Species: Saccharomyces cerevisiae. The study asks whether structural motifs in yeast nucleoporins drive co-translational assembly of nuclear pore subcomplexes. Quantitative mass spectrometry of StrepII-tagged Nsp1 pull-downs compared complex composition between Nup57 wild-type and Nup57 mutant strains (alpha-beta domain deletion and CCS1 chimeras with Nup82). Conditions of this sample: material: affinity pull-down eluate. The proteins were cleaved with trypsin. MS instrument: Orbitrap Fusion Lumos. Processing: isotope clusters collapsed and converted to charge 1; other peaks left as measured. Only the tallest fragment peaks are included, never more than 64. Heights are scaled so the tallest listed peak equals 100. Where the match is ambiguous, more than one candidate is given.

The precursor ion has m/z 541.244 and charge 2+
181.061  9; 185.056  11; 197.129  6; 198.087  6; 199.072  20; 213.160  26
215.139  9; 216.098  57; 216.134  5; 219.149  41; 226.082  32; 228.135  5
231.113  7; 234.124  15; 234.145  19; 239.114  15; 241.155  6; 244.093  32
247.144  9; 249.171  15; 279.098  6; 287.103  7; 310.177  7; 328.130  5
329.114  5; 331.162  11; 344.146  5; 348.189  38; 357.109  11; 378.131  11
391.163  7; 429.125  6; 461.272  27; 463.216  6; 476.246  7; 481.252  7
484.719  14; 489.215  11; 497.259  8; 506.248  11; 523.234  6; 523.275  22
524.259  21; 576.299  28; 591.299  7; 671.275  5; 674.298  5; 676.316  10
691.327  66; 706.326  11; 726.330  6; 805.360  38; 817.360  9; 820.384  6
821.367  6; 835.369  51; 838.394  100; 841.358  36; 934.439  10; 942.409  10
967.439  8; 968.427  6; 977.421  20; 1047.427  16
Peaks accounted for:
m/z 234.15: y2
m/z 348.19: y3
m/z 461.27: y4
m/z 576.30: y5
m/z 691.33: y6
m/z 838.39: y7
m/z 967.44: y8
m/z 244.09: b2
m/z 391.16: b3
m/z 216.13: y2-H2O
m/z 331.16: y3-NH3
m/z 674.30: y6-NH3
m/z 820.38: y7-H2O
m/z 821.37: y7-NH3
m/z 226.08: b2-H2O
m/z 216.10: a2
m/z 228.14: IN internal
m/z 344.15: DDI internal
m/z 378.13: FDD internal
Candidate peptides:
#1 NEFDDINSK: 99%
PTMs: none
Monoisotopic mass: 1080.4724 Da
Protein match: E3 ubiquitin-protein ligase listerin (RKR1, Q04781)
Neutral mass: 1080.473 Da